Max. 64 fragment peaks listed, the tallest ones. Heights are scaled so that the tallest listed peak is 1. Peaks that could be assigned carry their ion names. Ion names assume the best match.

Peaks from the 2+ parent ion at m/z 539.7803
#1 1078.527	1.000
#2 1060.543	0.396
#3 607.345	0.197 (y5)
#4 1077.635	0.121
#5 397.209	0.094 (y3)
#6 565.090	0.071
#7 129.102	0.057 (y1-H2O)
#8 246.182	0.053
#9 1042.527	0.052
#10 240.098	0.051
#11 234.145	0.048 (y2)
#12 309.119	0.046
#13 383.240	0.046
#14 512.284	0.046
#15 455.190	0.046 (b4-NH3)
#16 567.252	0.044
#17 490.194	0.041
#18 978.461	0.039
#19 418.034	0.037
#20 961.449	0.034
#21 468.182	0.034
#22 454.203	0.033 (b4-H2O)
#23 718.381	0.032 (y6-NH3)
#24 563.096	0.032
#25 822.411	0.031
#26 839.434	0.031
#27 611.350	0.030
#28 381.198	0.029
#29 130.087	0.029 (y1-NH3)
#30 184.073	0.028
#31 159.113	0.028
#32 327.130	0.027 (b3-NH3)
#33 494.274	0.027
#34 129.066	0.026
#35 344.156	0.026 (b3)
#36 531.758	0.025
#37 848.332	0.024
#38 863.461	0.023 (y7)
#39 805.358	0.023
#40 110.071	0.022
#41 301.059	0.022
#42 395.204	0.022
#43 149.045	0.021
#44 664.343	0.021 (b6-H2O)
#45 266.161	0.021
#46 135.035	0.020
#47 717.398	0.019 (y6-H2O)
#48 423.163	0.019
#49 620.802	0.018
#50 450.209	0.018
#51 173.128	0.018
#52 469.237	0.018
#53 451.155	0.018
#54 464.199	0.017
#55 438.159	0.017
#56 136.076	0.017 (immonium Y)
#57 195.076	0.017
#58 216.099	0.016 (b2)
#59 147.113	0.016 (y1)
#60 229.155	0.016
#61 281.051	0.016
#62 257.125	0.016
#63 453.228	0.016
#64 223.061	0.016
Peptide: QSQQPIYSK, probability 99%
Modified residues: none; Chemical formula: C47H75N13O16; Theoretical neutral mass: 1077.5455 Da; Mass error: +0.5 ppm; Protein match: Trafficking protein particle complex subunit 10 (TRAPPC10, P48553); Observed mass: 1077.546 Da; Order not shown by the fragments: Q1-S2, P5-I6

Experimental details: Species: Homo sapiens. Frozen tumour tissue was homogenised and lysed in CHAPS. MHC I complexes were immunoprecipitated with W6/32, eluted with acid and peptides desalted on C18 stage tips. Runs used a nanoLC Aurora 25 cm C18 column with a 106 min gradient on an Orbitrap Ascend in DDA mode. Recorded for this sample: material: primary tumor tissue (colon); clinical group: gastrointestinal stromal tumor; extract: HLA class I peptides (W6/32 immunoprecipitation). Proteolytic digestion was not part of the sample preparation. Instrument | Orbitrap Ascend.